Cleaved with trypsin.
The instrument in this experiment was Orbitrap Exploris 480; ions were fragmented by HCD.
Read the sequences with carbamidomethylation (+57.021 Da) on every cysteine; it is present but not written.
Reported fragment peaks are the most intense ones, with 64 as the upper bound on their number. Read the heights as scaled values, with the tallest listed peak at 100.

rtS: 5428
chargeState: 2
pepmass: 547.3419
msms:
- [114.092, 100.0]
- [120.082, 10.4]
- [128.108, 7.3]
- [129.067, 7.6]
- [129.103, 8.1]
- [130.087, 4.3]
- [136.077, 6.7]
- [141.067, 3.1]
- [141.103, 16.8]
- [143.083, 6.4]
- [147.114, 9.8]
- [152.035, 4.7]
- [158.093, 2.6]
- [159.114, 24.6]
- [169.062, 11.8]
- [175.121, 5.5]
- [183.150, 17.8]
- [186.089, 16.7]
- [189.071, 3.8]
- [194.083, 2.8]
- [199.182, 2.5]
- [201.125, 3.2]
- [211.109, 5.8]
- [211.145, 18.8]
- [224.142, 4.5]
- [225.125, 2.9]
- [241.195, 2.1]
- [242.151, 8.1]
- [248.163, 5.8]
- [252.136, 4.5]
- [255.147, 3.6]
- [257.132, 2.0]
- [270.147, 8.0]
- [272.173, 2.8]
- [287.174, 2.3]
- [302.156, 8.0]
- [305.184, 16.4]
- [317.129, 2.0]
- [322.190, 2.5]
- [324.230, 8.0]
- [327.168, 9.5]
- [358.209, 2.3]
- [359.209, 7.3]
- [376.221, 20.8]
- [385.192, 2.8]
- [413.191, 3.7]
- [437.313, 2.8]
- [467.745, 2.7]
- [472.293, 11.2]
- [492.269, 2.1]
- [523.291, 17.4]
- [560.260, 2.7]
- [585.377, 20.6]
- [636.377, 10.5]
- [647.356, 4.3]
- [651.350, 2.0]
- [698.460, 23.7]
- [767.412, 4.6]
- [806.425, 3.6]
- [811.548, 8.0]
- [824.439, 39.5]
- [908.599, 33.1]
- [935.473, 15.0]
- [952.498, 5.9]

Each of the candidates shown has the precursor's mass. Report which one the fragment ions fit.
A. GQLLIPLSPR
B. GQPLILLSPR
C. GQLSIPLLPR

B; GQPLILLSPR. b and y ions that find a matching peak: 6 for A, 9 for B and 4 for C.

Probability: 99%
Annotation:
158.093 → a2
169.062 → b2-NH3
175.121 → y1
186.089 → b2
255.147 → a3
272.173 → y2
324.230 → internal-PLI
359.209 → y3
437.313 → internal-PLIL
472.293 → y4
585.377 → y5
698.460 → y6
811.548 → y7
908.599 → y8